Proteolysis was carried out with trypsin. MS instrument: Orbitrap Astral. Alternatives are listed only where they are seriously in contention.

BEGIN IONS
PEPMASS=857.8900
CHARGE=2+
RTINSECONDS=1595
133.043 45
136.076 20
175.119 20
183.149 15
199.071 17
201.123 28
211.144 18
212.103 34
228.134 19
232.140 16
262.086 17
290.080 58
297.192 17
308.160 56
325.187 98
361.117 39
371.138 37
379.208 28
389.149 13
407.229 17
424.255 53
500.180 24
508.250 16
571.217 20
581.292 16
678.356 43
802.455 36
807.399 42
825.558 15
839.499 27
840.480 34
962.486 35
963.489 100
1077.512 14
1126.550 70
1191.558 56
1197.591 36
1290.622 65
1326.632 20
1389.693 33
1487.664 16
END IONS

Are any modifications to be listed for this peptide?
Yes, it has carbamidomethylation on C3.

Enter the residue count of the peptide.
It contains 15 residues.

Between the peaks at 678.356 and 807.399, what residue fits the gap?
Gap: 129.043 | Match: glutamate (E) | Residue mass: 129.043

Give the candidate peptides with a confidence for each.
- EVC(+57.02)EAYGVEGLEFGR [99%]

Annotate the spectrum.
y1 +R: 175.119
y2 +G: 232.140
y3 +F: 379.208
y4 +E: 508.250
y6 +GL: 678.356
y7 +E: 807.399
y9 +GV: 963.489
y10 +Y: 1126.550
y11 +A: 1197.591
y12 +E: 1326.632
b3 +EVC(+57.02): 389.149
b3-H2O: 371.138
b4-H2O: 500.180
b5-H2O: 571.217
a2: 201.123
internal-C(+57.02)EA: 361.117
Imm-C(cam): 133.043
Imm-Y: 136.076
Likely interfering peptide: NPIVVNDC(+57.02)PGFLVNR, 2+, precursor 857.44. Ions: b2 212.103, b3 325.187, b4 424.255, y7 802.455, y8 962.486, y9 1077.512, y10 1191.558, y11 1290.622, y12 1389.693